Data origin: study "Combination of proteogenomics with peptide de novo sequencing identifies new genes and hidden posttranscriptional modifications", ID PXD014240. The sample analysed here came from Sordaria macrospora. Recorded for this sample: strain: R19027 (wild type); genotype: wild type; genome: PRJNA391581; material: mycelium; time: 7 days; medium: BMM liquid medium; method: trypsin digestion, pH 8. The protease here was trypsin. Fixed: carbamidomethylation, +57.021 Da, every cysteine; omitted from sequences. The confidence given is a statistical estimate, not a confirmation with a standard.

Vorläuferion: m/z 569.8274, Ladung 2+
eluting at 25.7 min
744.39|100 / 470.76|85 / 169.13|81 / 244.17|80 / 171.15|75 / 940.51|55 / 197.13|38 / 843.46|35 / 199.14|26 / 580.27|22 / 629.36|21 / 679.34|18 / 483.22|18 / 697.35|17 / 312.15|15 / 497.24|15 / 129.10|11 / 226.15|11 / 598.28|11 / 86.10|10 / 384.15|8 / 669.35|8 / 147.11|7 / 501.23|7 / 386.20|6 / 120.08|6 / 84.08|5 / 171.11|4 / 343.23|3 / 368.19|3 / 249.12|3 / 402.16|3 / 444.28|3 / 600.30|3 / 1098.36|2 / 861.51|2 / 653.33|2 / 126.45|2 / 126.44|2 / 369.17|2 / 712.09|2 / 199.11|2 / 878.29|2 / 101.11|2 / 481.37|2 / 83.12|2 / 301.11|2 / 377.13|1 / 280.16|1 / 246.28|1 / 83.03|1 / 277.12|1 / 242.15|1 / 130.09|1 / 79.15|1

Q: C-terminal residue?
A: K, lysine.

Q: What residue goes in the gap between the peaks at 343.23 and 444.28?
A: The residue matching the gap of 101.05 is threonine (T), residue mass 101.05.

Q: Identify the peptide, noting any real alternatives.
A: VVPVDGQTVPK (prob. 99%)

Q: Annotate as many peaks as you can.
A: 744.39 is y7+; 470.76 is y9++; 169.13 is int VP-CO; 244.17 is y2+; 171.15 is a2+; 940.51 is y9+; 197.13 is int VP; 843.46 is y8+; 199.14 is b2+; 629.36 is y6+; 312.15 is int PVD; 497.24 is int PVDGQ; 129.10 is y1-H2O+; 226.15 is y2-H2O+; 598.28 is int PVDGQT; 147.11 is y1+; 386.20 is int GQTV; 84.08 is K-NH3 immonium; 343.23 is y3+; 402.16 is int DGQT; 444.28 is y4+; 369.17 is int PVDG; 101.11 is K immonium; 301.11 is int DGQ; 130.09 is y1-NH3+

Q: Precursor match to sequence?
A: The calculated value is m/z 569.8270, and the resulting error is +0.8 ppm.